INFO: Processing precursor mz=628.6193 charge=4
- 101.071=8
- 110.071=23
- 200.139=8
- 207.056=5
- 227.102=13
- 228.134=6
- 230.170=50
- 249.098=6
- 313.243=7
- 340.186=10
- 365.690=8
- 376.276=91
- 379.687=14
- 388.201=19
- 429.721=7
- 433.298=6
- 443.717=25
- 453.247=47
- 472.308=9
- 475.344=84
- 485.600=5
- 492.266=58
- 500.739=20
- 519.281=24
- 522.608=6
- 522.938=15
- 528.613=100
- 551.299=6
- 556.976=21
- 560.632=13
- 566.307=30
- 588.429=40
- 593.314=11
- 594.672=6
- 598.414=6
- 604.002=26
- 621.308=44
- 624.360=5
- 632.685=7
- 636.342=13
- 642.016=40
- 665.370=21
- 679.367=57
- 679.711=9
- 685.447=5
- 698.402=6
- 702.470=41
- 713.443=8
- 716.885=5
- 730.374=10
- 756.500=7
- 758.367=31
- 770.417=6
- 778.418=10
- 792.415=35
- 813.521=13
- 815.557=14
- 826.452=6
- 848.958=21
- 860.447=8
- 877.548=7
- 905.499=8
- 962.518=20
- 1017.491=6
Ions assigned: 376.276 y1; 475.344 y2; 588.429 y3; 702.470 y4; 815.557 y5; 756.500 y9++; 813.521 y10++; 877.548 y11++; 492.266 b2; 621.308 b3; 758.367 b4; 379.687 b4++; 443.717 b5++; 500.739 b6++; 679.367 b7++; 453.247 b7+++; 485.600 b8+++; 792.415 b9++; 528.613 b9+++; 848.958 b10++; 566.307 b10+++; 905.499 b11++; 604.002 b11+++; 962.518 b12++; 642.016 b12+++; 679.711 b13+++; 685.447 y4-NH3; 593.314 a3; 730.374 a4; 624.360 prec-NH3++++; 200.139 int LN-CO; 227.102 int PE; 228.134 int LN; 340.186 int PEI; 472.308 int NK[+229.1629]; 698.402 int NK[+229.1629]PE; 101.071 Imm-Q; 110.071 Imm-H; 230.170 whole tag
Candidate: [+229.1629]-FDEHQNK[+229.1629]PEILNLVK[+229.1629] 0.99
Mods: a TMT 6/10/11-plex tag on the N-terminus, a TMT 6/10/11-plex tag on K7 and a TMT 6/10/11-plex tag on K15 | Chemical formula: C106[13C]12H190N25[15N]3O31 | Theoretical neutral mass: 2510.4465 Da | Precursor error: +0.6 ppm | Share of listed intensity explained: 81% | Backbone bonds with an ion: 13 of 14 | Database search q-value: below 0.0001 | Protein's organism: Felis catus | Neutral mass: 2510.448 Da | Residues whose order the peaks leave open: F1-D2

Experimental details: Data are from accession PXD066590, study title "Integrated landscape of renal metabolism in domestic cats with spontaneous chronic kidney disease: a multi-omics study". Sample source (organism): Felis catus. Conditions of this sample: material: kidney medulla. Proteins were cut into peptides with trypsin. The data come from Orbitrap Fusion Lumos.